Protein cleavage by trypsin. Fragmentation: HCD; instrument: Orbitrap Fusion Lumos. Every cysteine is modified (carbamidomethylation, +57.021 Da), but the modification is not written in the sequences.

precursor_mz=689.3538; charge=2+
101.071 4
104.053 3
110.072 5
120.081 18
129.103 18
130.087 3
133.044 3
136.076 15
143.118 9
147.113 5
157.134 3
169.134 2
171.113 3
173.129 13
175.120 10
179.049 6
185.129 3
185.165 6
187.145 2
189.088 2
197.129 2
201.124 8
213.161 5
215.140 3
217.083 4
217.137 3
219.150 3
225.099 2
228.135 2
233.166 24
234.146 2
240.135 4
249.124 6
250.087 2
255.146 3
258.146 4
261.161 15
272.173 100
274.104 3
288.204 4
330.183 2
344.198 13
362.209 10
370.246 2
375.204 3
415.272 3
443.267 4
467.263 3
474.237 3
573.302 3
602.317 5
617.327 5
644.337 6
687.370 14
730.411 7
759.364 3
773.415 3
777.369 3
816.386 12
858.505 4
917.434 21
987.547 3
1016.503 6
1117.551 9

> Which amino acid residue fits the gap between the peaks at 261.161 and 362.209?
Subtraction gives 101.048, which matches the residue mass of threonine (T) (101.048).

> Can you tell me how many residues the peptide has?
Length: 13 residues.

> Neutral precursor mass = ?
1376.693 Da [(m/z − 1.00728) × 2].

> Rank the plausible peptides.
* IFTVTGDAVSDPR: almost certain, 99%

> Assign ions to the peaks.
175.120 is y1 | 272.173 is y2 | 474.237 is y4 | 573.302 is y5 | 644.337 is y6 | 759.364 is y7 | 816.386 is y8 | 917.434 is y9 | 1016.503 is y10 | 1117.551 is y11 | 261.161 is b2 | 362.209 is b3 | 255.146 is y2-NH3 | 344.198 is b3-H2O | 443.267 is b4-H2O | 233.166 is a2 | 143.118 is AV-CO internal | 171.113 is AV internal | 173.129 is TV-CO internal | 201.124 is TV internal | 240.135 is VTG-H2O internal | 249.124 is FT internal | 258.146 is VTG internal | 274.104 is TGD internal | 120.081 is immonium F

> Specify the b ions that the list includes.
b2 and b3.

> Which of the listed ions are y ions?
y1, y2, y4, y5, y6, y7, y8, y9, y10 and y11.